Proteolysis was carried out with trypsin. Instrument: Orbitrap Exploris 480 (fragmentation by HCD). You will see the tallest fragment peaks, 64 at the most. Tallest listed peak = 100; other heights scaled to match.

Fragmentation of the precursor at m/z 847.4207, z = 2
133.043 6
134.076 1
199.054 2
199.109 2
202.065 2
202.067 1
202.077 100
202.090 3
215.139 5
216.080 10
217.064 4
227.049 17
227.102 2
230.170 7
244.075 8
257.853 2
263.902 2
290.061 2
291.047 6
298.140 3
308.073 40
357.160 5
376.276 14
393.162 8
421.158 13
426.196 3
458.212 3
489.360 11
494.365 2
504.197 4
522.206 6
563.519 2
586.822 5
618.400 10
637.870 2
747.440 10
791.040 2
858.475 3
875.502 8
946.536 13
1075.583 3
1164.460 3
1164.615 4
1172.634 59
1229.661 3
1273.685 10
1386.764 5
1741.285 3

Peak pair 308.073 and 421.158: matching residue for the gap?
Subtraction gives 113.085, which matches the residue mass of leucine or isoleucine (L/I) (113.084).

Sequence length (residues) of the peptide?
12 amino acid residues.

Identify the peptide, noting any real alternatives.
C(+57.02)M(+15.99)ITPEAQEEIK(+229.16), near certain

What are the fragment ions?
1172.634 [y(8)] | 308.073 [b(2)] | 376.276 [y(1)] | 421.158 [b(3)] | 946.536 [y(6)] | 489.360 [y(2)] | 618.400 [y(3)] | 747.440 [y(4)] | 1273.685 [y(9)] | 393.162 [a(3)] | 244.075 [b(2)-CH4SO] | 875.502 [y(5)] | 230.170 [tag ion] | 522.206 [b(4)] | 133.043 [a(1)] | 586.822 [y(8) 2+] | 215.139 [int. IT] | 357.160 [b(3)-CH4SO] | 1386.764 [y(10)] | 504.197 [b(4)-H2O] | 1075.583 [y(7)] | 298.140 [int. PEA] | 858.475 [y(5)-NH3] | 426.196 [int. PEAQ] | 199.109 [int. TP] | 227.102 [int. PE] | 290.061 [b(2)-H2O]

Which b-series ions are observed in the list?
b2, b3 and b4.

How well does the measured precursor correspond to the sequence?
Error +0.2 ppm vs. calculated m/z 847.4206.